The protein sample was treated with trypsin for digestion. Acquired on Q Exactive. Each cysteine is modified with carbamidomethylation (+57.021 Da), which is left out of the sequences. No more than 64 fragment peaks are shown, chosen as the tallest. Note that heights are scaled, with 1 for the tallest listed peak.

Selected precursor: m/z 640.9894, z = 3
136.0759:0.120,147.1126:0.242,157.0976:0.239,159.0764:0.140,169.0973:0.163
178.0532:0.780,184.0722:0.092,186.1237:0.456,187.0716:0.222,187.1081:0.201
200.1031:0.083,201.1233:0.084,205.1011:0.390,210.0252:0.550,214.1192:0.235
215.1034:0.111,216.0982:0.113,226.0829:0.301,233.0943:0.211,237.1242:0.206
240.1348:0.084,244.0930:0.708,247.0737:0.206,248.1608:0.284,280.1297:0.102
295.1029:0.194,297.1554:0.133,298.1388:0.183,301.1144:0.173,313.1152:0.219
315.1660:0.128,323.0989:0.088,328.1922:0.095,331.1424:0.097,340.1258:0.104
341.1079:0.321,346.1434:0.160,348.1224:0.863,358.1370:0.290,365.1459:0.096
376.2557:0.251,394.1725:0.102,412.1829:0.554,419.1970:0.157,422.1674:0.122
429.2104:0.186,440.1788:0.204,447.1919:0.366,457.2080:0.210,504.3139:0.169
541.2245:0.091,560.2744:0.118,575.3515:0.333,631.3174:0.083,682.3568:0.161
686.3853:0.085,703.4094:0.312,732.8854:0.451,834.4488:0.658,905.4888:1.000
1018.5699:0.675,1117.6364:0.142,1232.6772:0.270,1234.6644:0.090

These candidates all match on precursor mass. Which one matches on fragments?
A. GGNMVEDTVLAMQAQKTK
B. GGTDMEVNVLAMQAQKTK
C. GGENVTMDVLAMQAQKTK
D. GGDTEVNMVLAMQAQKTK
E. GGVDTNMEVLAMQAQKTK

GGENVTMDVLAMQAQKTK, labeled C.

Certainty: very high
Fragment assignments:
y8: 905.4888
internal TMD: 348.1224
b3: 244.0930
y9: 1018.5699
y7: 834.4488
internal NV-CO: 186.1237
y13++: 732.8854
internal TM-CO: 205.1011
internal VTMD: 447.1919
y5: 575.3515
b4-NH3: 341.1079
y6: 703.4094
b3-H2O: 226.0829
b4: 358.1370
y2: 248.1608
y11: 1232.6772
y3: 376.2557
y1: 147.1126
internal NV: 214.1192
internal GE: 187.0716
internal TM: 233.0943
b5: 457.2080
internal MD: 247.0737
b5-NH3: 440.1788
internal DV-CO: 187.1081
a5: 429.2104
internal GEN: 301.1144
y4: 504.3139
y12++: 682.3568
internal MDV: 346.1434
y10: 1117.6364
internal GE-CO: 159.0764
internal NVT-H2O: 297.1554
internal NVT: 315.1660
a3: 216.0982
internal DV: 215.1034
b4-H2O: 340.1258
internal AMQ: 331.1424
b6-NH3: 541.2245
y6-NH3: 686.3853
internal VT: 201.1233
internal QA: 200.1031